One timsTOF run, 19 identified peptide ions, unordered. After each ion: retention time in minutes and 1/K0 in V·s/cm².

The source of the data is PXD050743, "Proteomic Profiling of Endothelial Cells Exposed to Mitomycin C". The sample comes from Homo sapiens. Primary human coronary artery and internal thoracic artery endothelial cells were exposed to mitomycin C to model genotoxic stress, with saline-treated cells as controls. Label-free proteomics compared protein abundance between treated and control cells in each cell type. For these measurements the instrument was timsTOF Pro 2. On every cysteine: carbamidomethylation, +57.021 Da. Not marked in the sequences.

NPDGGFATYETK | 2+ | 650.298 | 16.3 min | 0.929
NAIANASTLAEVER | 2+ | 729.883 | 27.8 min | 1.004
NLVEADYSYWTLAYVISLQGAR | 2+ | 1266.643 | 62.4 min | 1.319
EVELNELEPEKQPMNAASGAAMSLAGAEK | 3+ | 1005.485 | 45.0 min | 1.087
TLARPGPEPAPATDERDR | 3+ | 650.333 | 11.0 min | 0.939
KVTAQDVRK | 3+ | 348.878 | 5.6 min | 0.687
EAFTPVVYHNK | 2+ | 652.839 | 19.1 min | 0.970
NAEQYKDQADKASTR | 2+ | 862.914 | 6.8 min | 1.061
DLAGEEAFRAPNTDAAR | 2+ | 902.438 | 23.5 min | 1.135
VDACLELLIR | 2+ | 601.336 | 48.7 min | 0.891
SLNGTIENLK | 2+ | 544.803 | 21.8 min | 0.909
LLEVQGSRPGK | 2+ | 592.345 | 12.2 min | 0.930
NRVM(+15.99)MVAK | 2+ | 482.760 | 7.7 min | 0.855
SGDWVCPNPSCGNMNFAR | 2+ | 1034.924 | 34.1 min | 1.172
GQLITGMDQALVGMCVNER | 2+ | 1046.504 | 50.3 min | 1.195
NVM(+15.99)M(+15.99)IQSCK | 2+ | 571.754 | 8.2 min | 0.876
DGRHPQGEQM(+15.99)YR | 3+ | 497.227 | 5.8 min | 0.768
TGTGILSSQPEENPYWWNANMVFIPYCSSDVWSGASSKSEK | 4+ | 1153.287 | 59.9 min | 1.181
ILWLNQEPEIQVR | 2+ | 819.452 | 51.1 min | 1.079